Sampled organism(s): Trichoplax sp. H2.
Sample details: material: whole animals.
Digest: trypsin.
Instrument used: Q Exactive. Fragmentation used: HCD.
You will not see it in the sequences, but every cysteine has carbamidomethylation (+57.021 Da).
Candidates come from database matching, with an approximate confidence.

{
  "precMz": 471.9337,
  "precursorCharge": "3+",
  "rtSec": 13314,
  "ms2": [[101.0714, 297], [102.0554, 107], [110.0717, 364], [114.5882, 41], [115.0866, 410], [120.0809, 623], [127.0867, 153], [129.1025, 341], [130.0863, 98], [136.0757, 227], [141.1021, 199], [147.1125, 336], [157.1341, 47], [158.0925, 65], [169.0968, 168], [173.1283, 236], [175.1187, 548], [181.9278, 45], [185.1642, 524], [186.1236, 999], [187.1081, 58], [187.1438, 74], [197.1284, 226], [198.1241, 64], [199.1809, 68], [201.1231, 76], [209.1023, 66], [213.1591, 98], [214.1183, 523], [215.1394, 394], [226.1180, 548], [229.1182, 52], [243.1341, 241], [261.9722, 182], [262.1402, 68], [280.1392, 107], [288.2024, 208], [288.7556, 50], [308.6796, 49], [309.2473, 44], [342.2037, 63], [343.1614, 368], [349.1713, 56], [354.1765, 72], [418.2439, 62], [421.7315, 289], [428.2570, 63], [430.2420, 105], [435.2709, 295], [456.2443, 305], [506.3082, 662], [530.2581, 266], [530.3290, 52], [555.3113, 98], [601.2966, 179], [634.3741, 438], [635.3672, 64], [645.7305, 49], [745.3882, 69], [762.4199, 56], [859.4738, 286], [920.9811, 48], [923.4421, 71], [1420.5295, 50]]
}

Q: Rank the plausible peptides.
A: NVEIVPQQAFLR - 0.99

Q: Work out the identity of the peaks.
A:
a2: 186.1236
y4: 506.3082
Imm-F: 120.0809
y1: 175.1187
int(PQ): 226.1180
int(IV-CO): 185.1642
b2: 214.1183
int(EI-CO): 215.1394
b3: 343.1614
b4: 456.2443
Imm-Q: 101.0714
y3: 435.2709
y7-NH3 2+: 421.7315
y7: 859.4738
int(EI): 243.1341
int(VP): 197.1284
y2: 288.2024
Imm-E: 102.0554
y7 2+: 430.2420
int(IV): 213.1591
b5: 555.3113
int(VE-CO): 201.1231
int(PQQ): 354.1765
y1-NH3: 158.0925
int(PQ-CO): 198.1241
int(VEI): 342.2037
y3-NH3: 418.2439
y6: 762.4199
int(VE): 229.1182

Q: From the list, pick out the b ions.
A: b2, b3, b4 and b5.

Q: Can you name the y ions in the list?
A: y1, y2, y3, y4, y6 and y7.

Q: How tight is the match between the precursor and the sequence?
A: We calculate m/z 471.9331, so the error is +1.2 ppm.

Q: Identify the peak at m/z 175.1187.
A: The ion y1 gives the peak at m/z 175.1187; it corresponds to the last residue (R), charge 1+.